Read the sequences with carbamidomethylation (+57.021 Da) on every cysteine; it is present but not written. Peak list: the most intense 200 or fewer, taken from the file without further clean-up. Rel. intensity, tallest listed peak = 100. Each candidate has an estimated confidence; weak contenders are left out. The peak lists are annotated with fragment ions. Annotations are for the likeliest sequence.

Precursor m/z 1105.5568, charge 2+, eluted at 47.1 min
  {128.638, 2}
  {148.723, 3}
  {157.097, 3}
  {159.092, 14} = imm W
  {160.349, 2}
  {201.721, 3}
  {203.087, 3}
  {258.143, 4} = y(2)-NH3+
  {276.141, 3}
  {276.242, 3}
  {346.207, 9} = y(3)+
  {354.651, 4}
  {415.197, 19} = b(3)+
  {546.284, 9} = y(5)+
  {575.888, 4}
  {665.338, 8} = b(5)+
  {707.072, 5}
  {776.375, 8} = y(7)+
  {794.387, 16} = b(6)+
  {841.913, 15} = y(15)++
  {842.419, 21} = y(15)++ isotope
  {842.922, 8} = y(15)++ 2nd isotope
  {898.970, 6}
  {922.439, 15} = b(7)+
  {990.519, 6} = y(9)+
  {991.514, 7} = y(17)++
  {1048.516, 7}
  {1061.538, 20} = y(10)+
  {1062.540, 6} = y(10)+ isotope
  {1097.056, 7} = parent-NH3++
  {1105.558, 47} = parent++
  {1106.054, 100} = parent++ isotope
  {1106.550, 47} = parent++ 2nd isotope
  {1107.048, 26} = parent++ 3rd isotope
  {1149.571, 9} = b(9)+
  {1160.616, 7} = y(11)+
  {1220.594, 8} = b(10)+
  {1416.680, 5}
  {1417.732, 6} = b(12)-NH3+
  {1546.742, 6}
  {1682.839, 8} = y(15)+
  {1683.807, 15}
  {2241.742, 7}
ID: DLWIHEQQVATLTEAEAQK [high]
Formula: C97H152N26O33 | Monoisotopic mass: 2209.1015 Da | Explained intensity: 85% | Measured neutral mass: 2209.099 Da | Order taken from the database: D1-L2, T11-L12, T13-E14, A15-E16, A17-K19

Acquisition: The sample material stems from Homo sapiens. Enzyme used for proteolysis: trypsin. Fragmented using HCD.